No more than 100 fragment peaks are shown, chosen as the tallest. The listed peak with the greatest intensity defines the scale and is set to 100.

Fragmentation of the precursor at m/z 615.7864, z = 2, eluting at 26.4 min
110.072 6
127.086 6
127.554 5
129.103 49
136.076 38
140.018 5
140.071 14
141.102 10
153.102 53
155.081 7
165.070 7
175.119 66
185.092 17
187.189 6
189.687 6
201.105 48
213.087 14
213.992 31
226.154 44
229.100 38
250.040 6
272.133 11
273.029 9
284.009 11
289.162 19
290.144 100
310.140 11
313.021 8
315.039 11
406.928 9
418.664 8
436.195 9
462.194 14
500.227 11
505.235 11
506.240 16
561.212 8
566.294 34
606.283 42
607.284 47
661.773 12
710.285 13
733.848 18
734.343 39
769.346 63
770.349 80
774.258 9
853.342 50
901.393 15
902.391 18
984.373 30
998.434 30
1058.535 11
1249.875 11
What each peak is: 175.119: y1, 290.144: y2, 272.133: y2-H2O, 136.076: imm. Y
Possible peptides:
#1 (carb)-GMVMYTSKDR (confidence 60%)
Measured neutral mass: 1229.558 Da

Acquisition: Sample: Homo sapiens. Enzyme: trypsin. The fragmentation method was HCD.